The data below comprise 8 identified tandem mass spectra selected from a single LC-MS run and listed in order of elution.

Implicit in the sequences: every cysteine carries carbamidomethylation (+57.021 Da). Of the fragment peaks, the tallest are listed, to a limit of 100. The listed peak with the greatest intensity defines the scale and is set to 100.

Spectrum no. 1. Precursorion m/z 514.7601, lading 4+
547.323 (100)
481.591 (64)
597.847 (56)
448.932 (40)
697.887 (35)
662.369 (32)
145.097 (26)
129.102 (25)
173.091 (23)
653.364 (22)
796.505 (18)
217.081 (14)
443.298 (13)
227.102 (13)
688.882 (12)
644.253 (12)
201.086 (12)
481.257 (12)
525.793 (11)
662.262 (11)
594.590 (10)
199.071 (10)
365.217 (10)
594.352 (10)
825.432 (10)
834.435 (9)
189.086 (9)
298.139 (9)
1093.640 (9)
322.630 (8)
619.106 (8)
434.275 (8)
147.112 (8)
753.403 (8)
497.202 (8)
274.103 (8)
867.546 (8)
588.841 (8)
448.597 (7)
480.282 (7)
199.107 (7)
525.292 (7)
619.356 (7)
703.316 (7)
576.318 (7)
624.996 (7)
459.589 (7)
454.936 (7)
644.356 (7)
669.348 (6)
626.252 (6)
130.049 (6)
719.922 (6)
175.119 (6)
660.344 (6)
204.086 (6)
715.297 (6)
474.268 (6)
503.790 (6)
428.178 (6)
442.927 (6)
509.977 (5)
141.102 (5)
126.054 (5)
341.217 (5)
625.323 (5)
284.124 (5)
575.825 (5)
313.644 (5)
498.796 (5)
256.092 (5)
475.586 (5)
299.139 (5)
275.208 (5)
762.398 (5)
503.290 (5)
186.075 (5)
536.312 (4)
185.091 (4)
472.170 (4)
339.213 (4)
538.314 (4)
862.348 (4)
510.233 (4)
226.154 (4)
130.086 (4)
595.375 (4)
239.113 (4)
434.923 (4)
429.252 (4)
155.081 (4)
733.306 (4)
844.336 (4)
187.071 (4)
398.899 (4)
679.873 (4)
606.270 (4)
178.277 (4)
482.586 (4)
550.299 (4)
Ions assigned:
147.112 → y1 +K
275.208 → y2 +K
443.298 → y4 +PA
796.505 → y7 +PKQ
867.546 → y8 +A
434.275 → y8^2
498.796 → y9^2 +E
1093.640 → y10 +P
547.323 → y10^2
365.217 → y10^3
597.847 → y11^2 +T
398.899 → y11^3
662.369 → y12^2 +E
697.887 → y13^2 +A
762.398 → y14^2 +E
834.435 → y16^2 +GS
173.091 → b2 +TA
662.262 → b7
733.306 → b8 +A
862.348 → b9 +E
129.102 → y1-H2O
130.086 → y1-NH3
538.314 → y10-H2O^2
588.841 → y11-H2O^2
653.364 → y12-H2O^2
688.882 → y13-H2O^2
753.403 → y14-H2O^2
825.432 → y16-H2O^2
155.081 → b2-H2O
428.178 → b5-H2O
644.253 → b7-H2O
715.297 → b8-H2O
844.336 → b9-H2O
145.097 → a2
187.071 → internal EG
189.086 → internal SE-CO
199.071 → internal SE-H2O
199.107 → internal TP
201.086 → internal EA
217.081 → internal SE
226.154 → internal PK
227.102 → internal PE
256.092 → internal SEG-H2O
274.103 → internal SEG
298.139 → internal PEA
Top candidate: TASEGSEAETPEAPKQPAKK (prob. 99%)
Monoisotopic mass: 2055.0120 Da
Explained intensity: 59%
Protein match: La-related protein 7 (Larp7, Q05CL8)
Stretches of unproven order: T1-A2, S3-E4, G5-S6, P14-Q16, P17-A18

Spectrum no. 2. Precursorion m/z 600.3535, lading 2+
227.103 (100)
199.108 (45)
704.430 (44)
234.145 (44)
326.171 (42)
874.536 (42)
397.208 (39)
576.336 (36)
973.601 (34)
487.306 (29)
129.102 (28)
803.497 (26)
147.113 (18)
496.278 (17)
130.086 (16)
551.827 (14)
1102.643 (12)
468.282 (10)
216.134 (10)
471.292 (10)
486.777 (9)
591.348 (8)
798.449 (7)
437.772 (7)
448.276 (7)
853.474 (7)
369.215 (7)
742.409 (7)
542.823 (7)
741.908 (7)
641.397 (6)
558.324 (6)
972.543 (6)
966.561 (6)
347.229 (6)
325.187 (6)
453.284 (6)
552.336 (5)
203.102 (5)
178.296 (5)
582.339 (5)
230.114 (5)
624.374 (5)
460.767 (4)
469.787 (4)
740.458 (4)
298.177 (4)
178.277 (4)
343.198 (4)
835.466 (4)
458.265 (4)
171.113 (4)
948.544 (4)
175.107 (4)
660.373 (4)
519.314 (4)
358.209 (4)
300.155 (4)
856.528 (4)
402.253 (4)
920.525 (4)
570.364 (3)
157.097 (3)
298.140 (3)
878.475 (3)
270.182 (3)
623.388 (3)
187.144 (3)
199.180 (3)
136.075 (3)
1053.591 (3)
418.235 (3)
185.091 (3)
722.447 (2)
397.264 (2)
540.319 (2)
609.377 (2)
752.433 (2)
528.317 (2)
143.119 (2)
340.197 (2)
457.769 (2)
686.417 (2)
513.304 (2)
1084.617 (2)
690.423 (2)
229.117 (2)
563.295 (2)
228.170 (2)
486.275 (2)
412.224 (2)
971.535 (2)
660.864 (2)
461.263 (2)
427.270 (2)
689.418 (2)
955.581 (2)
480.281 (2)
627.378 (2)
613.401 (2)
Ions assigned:
147.113 → y1 +K
234.145 → y2 +S
347.229 → y3 +I
448.276 → y4 +T
519.314 → y5 +A
576.336 → y6 +G
704.430 → y7 +K
803.497 → y8 +V
402.253 → y8^2
874.536 → y9 +A
437.772 → y9^2
973.601 → y10 +V
487.306 → y10^2
1102.643 → y11 +E
551.827 → y11^2
227.103 → b2 +PE
326.171 → b3 +V
397.208 → b4 +A
496.278 → b5 +V
624.374 → b6 +K
752.433 → b8 +GA
853.474 → b9 +T
966.561 → b10 +I
1053.591 → b11 +S
129.102 → y1-H2O
130.086 → y1-NH3
216.134 → y2-H2O
558.324 → y6-H2O
686.417 → y7-H2O
856.528 → y9-H2O
542.823 → y11-H2O^2
835.466 → b9-H2O
418.235 → b9-H2O^2
948.544 → b10-H2O
199.108 → a2
298.177 → a3
369.215 → a4
468.282 → a5
591.348 → parent-H2O^2
143.119 → internal VA-CO
171.113 → internal VA
228.170 → internal VK
229.117 → internal EV
230.114 → internal GAT
270.182 → internal VAV
300.155 → internal EVA
343.198 → internal GATI
358.209 → internal KGAT
Top candidate: PEVAVKGATISK (prob. 99%)
Monoisotopic mass: 1198.6921 Da
Explained intensity: 80%
Protein match: Histone H2B type 1-A (H2bc1, P70696)
Stretches of unproven order: none

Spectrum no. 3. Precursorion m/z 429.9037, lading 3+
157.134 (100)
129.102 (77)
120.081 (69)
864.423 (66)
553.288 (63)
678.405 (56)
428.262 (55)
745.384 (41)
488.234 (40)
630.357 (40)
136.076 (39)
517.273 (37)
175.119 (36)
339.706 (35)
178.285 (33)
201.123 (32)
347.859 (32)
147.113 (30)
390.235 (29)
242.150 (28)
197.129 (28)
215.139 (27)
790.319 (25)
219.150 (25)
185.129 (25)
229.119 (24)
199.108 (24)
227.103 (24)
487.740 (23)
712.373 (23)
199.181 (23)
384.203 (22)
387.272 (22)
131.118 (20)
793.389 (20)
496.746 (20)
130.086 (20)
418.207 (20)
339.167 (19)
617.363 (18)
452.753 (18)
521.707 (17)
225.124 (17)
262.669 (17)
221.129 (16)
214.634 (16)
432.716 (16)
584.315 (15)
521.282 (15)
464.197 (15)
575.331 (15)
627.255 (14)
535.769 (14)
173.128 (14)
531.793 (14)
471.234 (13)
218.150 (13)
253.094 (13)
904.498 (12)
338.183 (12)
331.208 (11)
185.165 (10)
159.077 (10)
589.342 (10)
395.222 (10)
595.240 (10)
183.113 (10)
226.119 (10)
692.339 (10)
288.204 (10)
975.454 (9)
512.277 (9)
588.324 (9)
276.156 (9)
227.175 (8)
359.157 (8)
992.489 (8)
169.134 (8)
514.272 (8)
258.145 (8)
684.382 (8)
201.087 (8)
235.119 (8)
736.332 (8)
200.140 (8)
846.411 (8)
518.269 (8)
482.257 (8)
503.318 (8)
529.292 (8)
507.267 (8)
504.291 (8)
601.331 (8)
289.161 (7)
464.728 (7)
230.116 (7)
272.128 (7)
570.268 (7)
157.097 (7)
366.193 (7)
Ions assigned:
175.119 → y1 +R
288.204 → y2 +L
387.272 → y3 +V
262.669 → y4^2 +H
678.405 → y6 +PG
339.706 → y6^2
904.498 → y8 +PE
452.753 → y8^2
521.282 → y9^2 +H
347.859 → y9^3
384.203 → b3 +FVH
395.222 → y7-H2O^2
512.277 → y9-H2O^2
366.193 → b3-H2O
219.150 → a2
120.081 → imm(F)
Top candidate: FVHPEPGHVLR (prob. 99%)
Monoisotopic mass: 1286.6884 Da
Explained intensity: 19%
Protein match: Protein kintoun (Dnaaf2, Q8BPI1)
Stretches of unproven order: F1-V2, P4-E5, P6-G7
Apparently also in the isolation window: AILQATMREEK, charge 3, m/z 430.57; its peaks: y1 147.113, b2 185.129, y2 276.156, y5 692.339, y6 793.389, y7 864.423, y8 992.489

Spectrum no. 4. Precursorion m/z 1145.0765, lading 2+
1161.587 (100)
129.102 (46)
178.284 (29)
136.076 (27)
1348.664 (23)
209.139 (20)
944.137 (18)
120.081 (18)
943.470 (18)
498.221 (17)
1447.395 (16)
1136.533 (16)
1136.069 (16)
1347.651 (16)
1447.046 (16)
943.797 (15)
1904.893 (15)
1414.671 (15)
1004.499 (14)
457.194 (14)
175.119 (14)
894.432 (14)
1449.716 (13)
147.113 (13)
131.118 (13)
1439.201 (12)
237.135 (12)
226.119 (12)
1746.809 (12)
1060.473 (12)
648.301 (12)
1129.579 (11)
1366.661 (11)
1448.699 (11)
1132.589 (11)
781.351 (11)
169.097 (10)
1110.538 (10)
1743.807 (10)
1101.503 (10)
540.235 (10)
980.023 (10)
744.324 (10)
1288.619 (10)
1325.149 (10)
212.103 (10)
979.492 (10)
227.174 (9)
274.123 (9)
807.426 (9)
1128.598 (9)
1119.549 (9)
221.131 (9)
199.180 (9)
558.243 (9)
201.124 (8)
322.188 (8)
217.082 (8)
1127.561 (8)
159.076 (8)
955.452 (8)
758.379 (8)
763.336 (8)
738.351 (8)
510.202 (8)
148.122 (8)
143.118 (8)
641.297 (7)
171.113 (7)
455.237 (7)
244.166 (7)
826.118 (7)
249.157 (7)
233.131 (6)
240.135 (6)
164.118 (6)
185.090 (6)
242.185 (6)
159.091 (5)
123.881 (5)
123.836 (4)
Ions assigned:
175.119 → y1 +R
322.188 → y2 +F
781.351 → y6
894.432 → y7 +L
1161.587 → y10 +PGI
1347.651 → y11 +W
1448.699 → y12 +T
1904.893 → y16
227.174 → b2 +IL
763.336 → y6-H2O
1110.538 → b10-H2O
199.180 → a2
1136.069 → parent-H2O^2
457.194 → internal PTEE
558.243 → internal PTEET
120.081 → imm(F)
159.091 → imm(W)
1348.664 → y11+i
Top candidate: ILGTPTEETWPGILSNEEFR (prob. 90%)
Monoisotopic mass: 2288.1325 Da
Explained intensity: 30%
Protein match: Cyclin-dependent kinase 16 (Cdk16, Q04735)
Stretches of unproven order: G3-T4, P5-E8, P11-I13, S15-E18

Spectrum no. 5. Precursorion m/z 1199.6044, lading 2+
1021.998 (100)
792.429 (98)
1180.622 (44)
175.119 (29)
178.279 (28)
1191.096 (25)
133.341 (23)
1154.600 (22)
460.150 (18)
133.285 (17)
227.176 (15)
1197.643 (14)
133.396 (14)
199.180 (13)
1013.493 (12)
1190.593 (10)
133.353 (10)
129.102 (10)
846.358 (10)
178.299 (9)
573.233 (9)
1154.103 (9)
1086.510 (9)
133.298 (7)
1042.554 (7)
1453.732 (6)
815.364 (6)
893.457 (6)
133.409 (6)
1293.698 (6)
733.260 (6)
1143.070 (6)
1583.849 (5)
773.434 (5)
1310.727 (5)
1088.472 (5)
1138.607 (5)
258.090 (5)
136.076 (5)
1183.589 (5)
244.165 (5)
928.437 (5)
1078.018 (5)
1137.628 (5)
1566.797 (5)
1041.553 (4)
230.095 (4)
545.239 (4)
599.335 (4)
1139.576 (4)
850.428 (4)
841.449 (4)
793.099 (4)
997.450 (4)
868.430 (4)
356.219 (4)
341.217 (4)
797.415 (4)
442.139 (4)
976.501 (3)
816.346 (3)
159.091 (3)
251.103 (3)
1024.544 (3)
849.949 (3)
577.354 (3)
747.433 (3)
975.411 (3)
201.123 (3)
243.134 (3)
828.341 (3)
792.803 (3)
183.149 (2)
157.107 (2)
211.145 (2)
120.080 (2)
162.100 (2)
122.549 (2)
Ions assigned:
175.119 → y1 +R
577.354 → y4 +VFR
1197.643 → y9
599.335 → y9^2
1310.727 → y10 +I
1583.849 → y12 +LC
792.429 → y12^2
849.949 → y13^2 +D
893.457 → y14^2 +S
1021.998 → y16^2 +PC
1086.510 → y17^2 +E
1143.070 → y18^2 +L
227.176 → b2 +IL
356.219 → b3 +E
815.364 → b7
928.437 → b8 +L
1088.472 → b9 +C
157.107 → y1-H2O
773.434 → y6-NH3
1180.622 → y9-NH3
1293.698 → y10-NH3
1453.732 → y11-NH3
1566.797 → y12-NH3
1013.493 → y16-NH3^2
1078.018 → y17-NH3^2
199.180 → a2
1190.593 → parent-H2O^2
1191.096 → parent-NH3^2
183.149 → internal IP-CO
211.145 → internal IP
230.095 → internal PC-CO
243.134 → internal LE
258.090 → internal PC
460.150 → internal PCSD
573.233 → internal PCSDL
733.260 → internal PCSDLC
120.080 → imm(F)
136.076 → imm(Y)
Top candidate: ILEPCSDLCIPFYNVVFRR (prob. 99%)
Monoisotopic mass: 2397.1973 Da
Explained intensity: 65%
Protein match: Piwi-like protein 2 (Piwil2, Q8CDG1)
Stretches of unproven order: P4-C5, P11-V15, V16-R18

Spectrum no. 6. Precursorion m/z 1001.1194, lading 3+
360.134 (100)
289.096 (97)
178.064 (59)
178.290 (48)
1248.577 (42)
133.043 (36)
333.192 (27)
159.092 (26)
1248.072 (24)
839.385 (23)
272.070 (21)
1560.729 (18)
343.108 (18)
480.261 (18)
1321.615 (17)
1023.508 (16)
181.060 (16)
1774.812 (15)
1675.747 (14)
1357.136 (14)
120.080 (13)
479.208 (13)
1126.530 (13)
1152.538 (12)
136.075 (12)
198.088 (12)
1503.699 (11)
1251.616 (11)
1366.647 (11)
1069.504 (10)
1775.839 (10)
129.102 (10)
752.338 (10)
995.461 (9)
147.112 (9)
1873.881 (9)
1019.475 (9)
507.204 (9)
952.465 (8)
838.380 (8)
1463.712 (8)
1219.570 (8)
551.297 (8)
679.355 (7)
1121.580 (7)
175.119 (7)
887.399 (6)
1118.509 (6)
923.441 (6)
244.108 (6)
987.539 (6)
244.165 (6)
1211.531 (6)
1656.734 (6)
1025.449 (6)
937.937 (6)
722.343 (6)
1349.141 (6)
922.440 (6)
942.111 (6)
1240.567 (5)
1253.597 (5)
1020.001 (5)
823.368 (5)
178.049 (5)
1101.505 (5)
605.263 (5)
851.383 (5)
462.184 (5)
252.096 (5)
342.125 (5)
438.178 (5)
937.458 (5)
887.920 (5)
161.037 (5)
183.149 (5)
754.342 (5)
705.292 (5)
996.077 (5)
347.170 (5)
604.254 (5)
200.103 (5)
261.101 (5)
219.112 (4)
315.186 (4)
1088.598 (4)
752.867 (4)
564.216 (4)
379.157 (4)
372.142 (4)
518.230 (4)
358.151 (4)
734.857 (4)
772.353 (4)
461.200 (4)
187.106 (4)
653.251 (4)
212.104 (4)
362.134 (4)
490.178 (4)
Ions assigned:
147.112 → y1 +K
333.192 → y2 +W
480.261 → y3 +F
551.297 → y4 +A
679.355 → y5 +Q
839.385 → y6 +C
952.465 → y7 +L
1023.508 → y8 +A
1152.538 → y9 +E
1251.616 → y10 +V
1366.647 → y11 +D
1503.699 → y12 +H
1560.729 → y13 +G
1675.747 → y14 +D
838.380 → y14^2
1774.812 → y15 +V
887.920 → y15^2
1873.881 → y16 +V
937.458 → y16^2
1069.504 → y18^2 +TY
1126.530 → y19^2 +N
1219.570 → y20^2 +W
1248.072 → y21^2 +G
1321.615 → y22^2 +F
1357.136 → y23^2 +A
289.096 → b2 +CQ
360.134 → b3 +A
507.204 → b4 +F
564.216 → b5 +G
1025.449 → b18^2
129.102 → y1-H2O
772.353 → y13-NH3^2
272.070 → b2-NH3
342.125 → b3-H2O
343.108 → b3-NH3
490.178 → b4-NH3
133.043 → a1
261.101 → a2
479.208 → a4
995.461 → parent-NH3^3
200.103 → internal QA
219.112 → internal AF
244.108 → internal GW
347.170 → internal QAF
358.151 → internal GWN
120.080 → imm(F)
136.075 → imm(Y)
159.092 → imm(W)
1248.577 → y21^2+i
Top candidate: CQAFGWNTYVVDGHDVEALCQAFWK (prob. 99%)
Monoisotopic mass: 3000.3323 Da
Explained intensity: 67%
Protein match: Transketolase-like protein 2 (Tktl2, Q9D4D4)
Stretches of unproven order: C1-Q2, T8-Y9

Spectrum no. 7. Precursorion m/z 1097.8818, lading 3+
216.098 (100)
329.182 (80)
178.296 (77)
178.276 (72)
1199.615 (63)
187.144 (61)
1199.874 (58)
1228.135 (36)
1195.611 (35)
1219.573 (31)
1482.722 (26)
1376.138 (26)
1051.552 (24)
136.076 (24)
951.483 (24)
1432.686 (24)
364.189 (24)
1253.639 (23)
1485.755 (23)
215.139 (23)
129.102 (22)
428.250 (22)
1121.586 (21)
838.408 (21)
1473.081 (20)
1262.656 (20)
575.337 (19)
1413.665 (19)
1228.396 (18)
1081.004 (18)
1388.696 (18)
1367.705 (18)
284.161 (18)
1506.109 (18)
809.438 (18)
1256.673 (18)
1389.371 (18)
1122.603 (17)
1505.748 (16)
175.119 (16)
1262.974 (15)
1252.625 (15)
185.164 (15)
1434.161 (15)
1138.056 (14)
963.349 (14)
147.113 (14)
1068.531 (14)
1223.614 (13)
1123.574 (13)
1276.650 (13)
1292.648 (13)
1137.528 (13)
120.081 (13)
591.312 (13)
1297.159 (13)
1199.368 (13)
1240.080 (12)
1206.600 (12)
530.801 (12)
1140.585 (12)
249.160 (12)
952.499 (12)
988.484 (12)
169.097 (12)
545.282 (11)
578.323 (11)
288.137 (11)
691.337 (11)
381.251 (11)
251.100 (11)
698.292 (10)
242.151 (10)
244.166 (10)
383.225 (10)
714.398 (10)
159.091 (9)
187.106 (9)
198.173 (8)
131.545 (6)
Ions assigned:
147.113 → y1 +K
187.144 → y3^2 +LI
575.337 → y5 +SD
809.438 → y7 +AY
1068.531 → y9 +CV
1413.665 → y12 +EDT
1081.004 → y18^2
1137.528 → y19^2 +I
1376.138 → y23^2
1432.686 → y24^2 +L
988.484 → y25^3 +V
216.098 → b2 +TN
329.182 → b3 +L
428.250 → b4 +V
129.102 → y1-H2O
120.081 → imm(F)
136.076 → imm(Y)
159.091 → imm(W)
Top candidate: TNLVLSNIYIWGNKFDEDTCVAYSDLIK (prob. 90%)
Monoisotopic mass: 3290.6169 Da
Explained intensity: 30%
Protein match: Leucine-rich repeat-containing protein 34 (Lrrc34, Q9DAM1)
Stretches of unproven order: T1-N2, S6-Y9, W11-D16, E17-T19, C20-V21, A22-Y23, S24-D25

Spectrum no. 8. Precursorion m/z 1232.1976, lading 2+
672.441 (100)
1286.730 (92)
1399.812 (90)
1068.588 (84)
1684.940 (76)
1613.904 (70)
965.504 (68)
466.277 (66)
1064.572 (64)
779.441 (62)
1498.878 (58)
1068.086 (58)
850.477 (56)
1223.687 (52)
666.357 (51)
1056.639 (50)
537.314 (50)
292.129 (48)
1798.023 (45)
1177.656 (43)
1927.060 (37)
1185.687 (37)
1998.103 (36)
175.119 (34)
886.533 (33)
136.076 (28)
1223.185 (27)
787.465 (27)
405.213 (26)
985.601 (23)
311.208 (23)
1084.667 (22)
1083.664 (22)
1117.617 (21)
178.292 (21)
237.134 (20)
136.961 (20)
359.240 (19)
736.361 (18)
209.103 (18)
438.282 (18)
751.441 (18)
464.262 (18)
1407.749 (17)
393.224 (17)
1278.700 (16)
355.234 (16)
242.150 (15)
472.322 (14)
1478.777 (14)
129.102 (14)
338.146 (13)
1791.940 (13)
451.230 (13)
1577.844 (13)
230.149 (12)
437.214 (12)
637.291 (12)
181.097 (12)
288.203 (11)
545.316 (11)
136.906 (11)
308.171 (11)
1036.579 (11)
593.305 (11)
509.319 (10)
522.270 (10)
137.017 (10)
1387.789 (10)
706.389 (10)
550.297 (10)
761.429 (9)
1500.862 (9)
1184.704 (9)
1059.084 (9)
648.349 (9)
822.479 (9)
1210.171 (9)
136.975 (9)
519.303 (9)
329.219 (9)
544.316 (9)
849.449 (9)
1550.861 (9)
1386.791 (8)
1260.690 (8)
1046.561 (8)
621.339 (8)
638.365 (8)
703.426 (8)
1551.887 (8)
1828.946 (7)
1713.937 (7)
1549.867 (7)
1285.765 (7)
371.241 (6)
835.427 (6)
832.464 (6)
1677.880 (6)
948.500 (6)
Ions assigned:
175.119 → y1 +R
288.203 → y2 +I
359.240 → y3 +A
472.322 → y4 +L
672.441 → y6 +SI
787.465 → y7 +D
886.533 → y8 +V
985.601 → y9 +V
1056.639 → y10 +A
1185.687 → y11 +E
1286.730 → y12 +T
1399.812 → y13 +L
1498.878 → y14 +V
1613.904 → y15 +D
1684.940 → y16 +A
1798.023 → y17 +L
1927.060 → y18 +E
1998.103 → y19 +A
1068.086 → y20^2 +H
1117.617 → y21^2 +V
230.149 → b2 +TK
329.219 → b3 +V
466.277 → b4 +H
537.314 → b5 +A
666.357 → b6 +E
779.441 → b7 +L
850.477 → b8 +A
965.504 → b9 +D
1064.572 → b10 +V
1177.656 → b11 +L
1278.700 → b12 +T
1407.749 → b13 +E
1478.777 → b14 +A
1577.844 → b15 +V
1791.940 → b17 +VD
1059.084 → y20-H2O^2
311.208 → b3-H2O
519.303 → b5-H2O
648.349 → b6-H2O
761.429 → b7-H2O
832.464 → b8-H2O
1046.561 → b10-H2O
1260.690 → b12-H2O
438.282 → a4
509.319 → a5
638.365 → a6
751.441 → a7
822.479 → a8
1036.579 → a10
1223.185 → parent-H2O^2
1223.687 → parent-NH3^2
209.103 → internal HA
237.134 → internal VH
308.171 → internal VHA
338.146 → internal HAE
437.214 → internal VHAE
451.230 → internal HAEL
1068.588 → y20^2+i
Top candidate: TKVHAELADVLTEAVVDSILAIR (prob. 99%)
Monoisotopic mass: 2462.3744 Da
Explained intensity: 78%
Protein match: T-complex protein 1 subunit zeta (Cct6a, P80317)
Stretches of unproven order: T1-K2, S18-I19

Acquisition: Sampled organism(s): Mus musculus. The study asks how the NMD endonuclease SMG6 acts in male germ cells and whether it links to the chromatoid body and the piRNA pathway. Testis lysates from adult mice were immunoprecipitated with anti-SMG6, anti-SMG7 or rabbit IgG control, and the bound proteins were identified by mass spectrometry. Conditions of this sample: material: chromatoid body from testis; genotype: control (Smg6 floxed, Ngn3-Cre negative); extract: DDX4 immunoprecipitation (chromatoid body isolation). Protease: trypsin. These are HCD spectra acquired on LTQ Orbitrap Elite.